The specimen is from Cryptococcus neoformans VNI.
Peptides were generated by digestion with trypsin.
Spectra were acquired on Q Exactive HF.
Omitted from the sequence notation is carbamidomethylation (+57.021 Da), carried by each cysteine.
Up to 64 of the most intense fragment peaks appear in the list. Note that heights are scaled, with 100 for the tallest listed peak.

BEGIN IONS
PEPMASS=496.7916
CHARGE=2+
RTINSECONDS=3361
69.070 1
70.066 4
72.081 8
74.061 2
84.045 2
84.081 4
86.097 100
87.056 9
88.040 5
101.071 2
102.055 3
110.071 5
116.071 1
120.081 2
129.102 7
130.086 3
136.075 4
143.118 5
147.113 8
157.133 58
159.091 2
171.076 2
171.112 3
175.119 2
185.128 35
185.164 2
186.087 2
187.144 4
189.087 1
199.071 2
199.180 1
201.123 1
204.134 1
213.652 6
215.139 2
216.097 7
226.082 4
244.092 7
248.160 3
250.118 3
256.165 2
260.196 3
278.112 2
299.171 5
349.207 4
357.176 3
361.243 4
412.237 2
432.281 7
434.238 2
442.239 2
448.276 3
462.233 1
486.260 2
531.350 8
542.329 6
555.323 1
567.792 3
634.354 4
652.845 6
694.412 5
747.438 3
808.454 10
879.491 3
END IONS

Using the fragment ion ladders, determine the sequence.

The precursor m/z of 496.7916 at charge 2+ translates to a neutral mass of 991.569 Da.

Take water plus a proton (19.018) as the start and read the y series from the C-terminus:
y1 147.113: +128.095 = K
y2 260.196: +113.083 = L/I
y3 361.243: +101.047 = T
y4 432.281: +71.038 = A
y5 531.350: +99.069 = V
y6 694.412: +163.062 = Y
y7 808.454: +114.042 = N
y8 879.491: +71.037 = A
Last y -> MH+ (whole peptide): 113.08 = L/I

b ladder, starting at 1.007 for a proton, read from the N-terminus:
b2 185.128: +184.121 = tentatively A + L/I, order unknown
b3 299.171: +114.043 = N
b4 462.233: +163.062 = Y

The matched sequence, LANYVATLK, has a theoretical mass of 991.570 Da. The masses do not tell L from I, so that choice is not read from the ladders.

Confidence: very high
Ion assignments: 72.081 (immonium V), 74.061 (immonium T), 84.081 (immonium K-NH3), 86.097 (immonium L/I), 87.056 (immonium N), 129.102 (y1-H2O+), 130.086 (y1-NH3+), 136.075 (immonium Y), 143.118 (int VA-CO), 147.113 (y1+), 157.133 (a2+), 171.112 (int VA), 185.128 (b2+), 186.087 (int AN), 187.144 (int TL-CO), 215.139 (int TL), 250.118 (int NY-CO), 260.196 (y2+), 278.112 (int NY), 299.171 (b3+), 361.243 (y3+), 432.281 (y4+), 434.238 (a4+), 462.233 (b4+), 531.350 (y5+), 694.412 (y6+), 808.454 (y7+), 879.491 (y8+)
Probable co-eluting peptide: NELWVTTK (2+, m/z 495.77): 244.092 (b2+), 248.160 (y2+), 349.207 (y3+), 357.176 (b3+), 448.276 (y4+), 634.354 (y5+), 747.438 (y6+)